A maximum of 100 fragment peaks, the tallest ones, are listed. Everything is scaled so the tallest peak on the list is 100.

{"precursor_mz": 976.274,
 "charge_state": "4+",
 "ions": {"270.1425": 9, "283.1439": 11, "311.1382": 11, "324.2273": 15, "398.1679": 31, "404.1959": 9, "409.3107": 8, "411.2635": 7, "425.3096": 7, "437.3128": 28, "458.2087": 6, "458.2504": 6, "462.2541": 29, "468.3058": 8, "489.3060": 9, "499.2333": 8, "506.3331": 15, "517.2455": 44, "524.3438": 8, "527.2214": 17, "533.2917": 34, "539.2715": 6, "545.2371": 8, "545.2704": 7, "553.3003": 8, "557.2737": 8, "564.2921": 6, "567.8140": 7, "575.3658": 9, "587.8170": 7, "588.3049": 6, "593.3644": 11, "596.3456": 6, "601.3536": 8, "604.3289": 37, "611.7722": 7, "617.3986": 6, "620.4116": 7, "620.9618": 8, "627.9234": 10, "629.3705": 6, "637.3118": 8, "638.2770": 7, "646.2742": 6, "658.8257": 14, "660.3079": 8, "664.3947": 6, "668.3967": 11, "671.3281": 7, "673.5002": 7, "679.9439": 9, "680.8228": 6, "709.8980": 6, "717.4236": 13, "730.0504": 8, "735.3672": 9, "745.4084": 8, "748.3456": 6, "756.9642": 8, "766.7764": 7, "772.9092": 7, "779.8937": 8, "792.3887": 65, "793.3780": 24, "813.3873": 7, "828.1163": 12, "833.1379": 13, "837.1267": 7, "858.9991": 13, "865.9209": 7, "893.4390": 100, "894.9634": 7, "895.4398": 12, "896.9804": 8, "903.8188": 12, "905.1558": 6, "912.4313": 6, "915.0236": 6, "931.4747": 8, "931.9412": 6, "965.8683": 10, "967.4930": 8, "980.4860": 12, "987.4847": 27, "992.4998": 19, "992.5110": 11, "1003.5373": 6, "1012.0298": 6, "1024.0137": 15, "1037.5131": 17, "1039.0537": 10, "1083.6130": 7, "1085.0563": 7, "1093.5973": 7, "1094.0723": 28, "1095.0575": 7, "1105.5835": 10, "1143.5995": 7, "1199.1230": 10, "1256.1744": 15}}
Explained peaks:
  462.2541 y(4)
  533.2917 y(5) +A
  604.3289 y(6) +A
  735.3672 y(7) +M
  792.3887 y(8) +G
  893.4390 y(9) +T
  992.5110 y(10) +V
  1105.5835 y(11) +L
  553.3003 y(11)++
  915.0236 y(18)++
  311.1382 b(2) +YF
  398.1679 b(3) +S
  545.2371 b(4) +F
  671.3281 b(11)++
  987.4847 b(16)++
  588.3049 y(12)-NH3++
  1085.0563 b(18)-NH3++
  283.1439 a(2)
  517.2455 a(4)
  324.2273 LPL internal
  437.3128 LPLI internal
  524.3438 PLIIS internal
Match: YFSFPGELLMRM[Oxidation]LQMLVLPLIISSLVTGMAALDSK at M+1 (low, 40%); or YFSFPGELLMRM[Oxidation]LQ[Deamidated]MLVLPLIISSLVTGMAALDSK (very low, 20%); or YFSFPGELLM[Oxidation]RMLQ[Deamidated]MLVLPLIISSLVTGMAALDSK (very low, 15%); or YFSFPGELLMRMLQ[Deamidated]M[Oxidation]LVLPLIISSLVTGMAALDSK (very low, 5%); or something else (very low, 20%)

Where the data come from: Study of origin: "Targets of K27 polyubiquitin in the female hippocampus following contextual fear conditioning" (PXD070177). The sample material stems from Rattus norvegicus. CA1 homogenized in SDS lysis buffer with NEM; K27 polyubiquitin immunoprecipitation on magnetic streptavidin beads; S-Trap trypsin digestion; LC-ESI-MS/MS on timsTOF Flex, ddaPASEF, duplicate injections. Sample details: strain: Sprague-Dawley; material: dorsal hippocampus CA1; extract: K27 polyubiquitin immunoprecipitation; sex: female. The digesting enzyme was trypsin. The mass spectrometer was Bruker Daltonics timsTOF series.